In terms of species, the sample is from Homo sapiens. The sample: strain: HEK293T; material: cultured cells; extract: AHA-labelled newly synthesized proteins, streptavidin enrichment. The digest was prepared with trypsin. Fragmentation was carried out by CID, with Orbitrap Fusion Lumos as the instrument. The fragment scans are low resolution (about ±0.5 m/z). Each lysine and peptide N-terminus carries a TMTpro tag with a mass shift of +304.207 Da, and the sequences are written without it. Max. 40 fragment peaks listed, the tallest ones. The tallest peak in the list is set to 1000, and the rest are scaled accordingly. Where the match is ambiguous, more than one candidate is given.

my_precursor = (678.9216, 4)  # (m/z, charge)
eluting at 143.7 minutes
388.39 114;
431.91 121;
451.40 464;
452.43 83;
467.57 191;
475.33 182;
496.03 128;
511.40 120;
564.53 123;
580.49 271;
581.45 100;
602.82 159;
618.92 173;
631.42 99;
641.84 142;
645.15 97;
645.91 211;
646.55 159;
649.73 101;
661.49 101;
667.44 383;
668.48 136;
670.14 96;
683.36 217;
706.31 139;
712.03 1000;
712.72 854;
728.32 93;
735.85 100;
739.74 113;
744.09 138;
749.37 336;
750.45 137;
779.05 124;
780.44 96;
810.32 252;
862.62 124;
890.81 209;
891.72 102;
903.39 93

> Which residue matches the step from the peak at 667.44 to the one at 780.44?
Subtraction gives 113.00, which matches the residue mass of leucine or isoleucine (L/I) (113.08).

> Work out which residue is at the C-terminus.
It is lysine (K).

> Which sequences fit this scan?
1. IFALLAGKPVWQLSEK 0.99

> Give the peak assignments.
712.03 [b8++], 451.40 [y1], 667.44 [y3], 580.49 [y2], 810.32 [b10++], 645.91 [y8++], 890.81 [y10++], 668.48 [y3 13C], 862.62 [b5], 581.45 [y2 13C], 780.44 [y4], 903.39 [b11++], 452.43 [y1 13C]

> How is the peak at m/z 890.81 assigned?
m/z 890.81 is assigned as y10++, that is, the last 10 residues (GKPVWQLSEK), charge 2+.